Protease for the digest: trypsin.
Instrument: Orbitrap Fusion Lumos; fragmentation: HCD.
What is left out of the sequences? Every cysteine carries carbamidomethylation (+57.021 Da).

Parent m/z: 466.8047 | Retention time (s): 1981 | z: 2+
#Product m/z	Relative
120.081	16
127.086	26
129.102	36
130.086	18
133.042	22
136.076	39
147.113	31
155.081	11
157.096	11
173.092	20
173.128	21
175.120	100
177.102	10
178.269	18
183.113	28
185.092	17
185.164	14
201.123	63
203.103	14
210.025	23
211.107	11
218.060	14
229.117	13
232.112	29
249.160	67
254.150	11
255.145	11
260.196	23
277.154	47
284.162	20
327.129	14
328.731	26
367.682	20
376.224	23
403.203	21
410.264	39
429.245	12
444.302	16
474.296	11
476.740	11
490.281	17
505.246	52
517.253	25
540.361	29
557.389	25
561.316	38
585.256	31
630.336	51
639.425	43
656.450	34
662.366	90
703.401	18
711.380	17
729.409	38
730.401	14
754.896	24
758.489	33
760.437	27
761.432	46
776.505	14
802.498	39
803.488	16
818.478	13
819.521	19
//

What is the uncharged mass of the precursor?
931.595 Da, from (m/z − 1.00728) × 2.

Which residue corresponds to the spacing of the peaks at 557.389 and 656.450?
Gap: 99.061 | Match: valine (V) | Residue mass: 99.068

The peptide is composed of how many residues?
The peptide is 7 residues long.

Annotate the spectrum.
175.120 -> y1, 444.302 -> y3, 557.389 -> y4, 656.450 -> y5, 328.731 -> y5^2, 819.521 -> y6, 410.264 -> y6^2, 277.154 -> b2, 376.224 -> b3, 758.489 -> b6, 540.361 -> y4-17, 639.425 -> y5-17, 802.498 -> y6-17, 249.160 -> a2, 136.076 -> Y immonium

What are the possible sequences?
IYVLLRR (confidence 98%)

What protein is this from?
Enhancer of rudimentary homolog (Erh, P84089), residues 91 to 97 (shared; other genes: 1).

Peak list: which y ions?
y1, y3, y4, y5 and y6.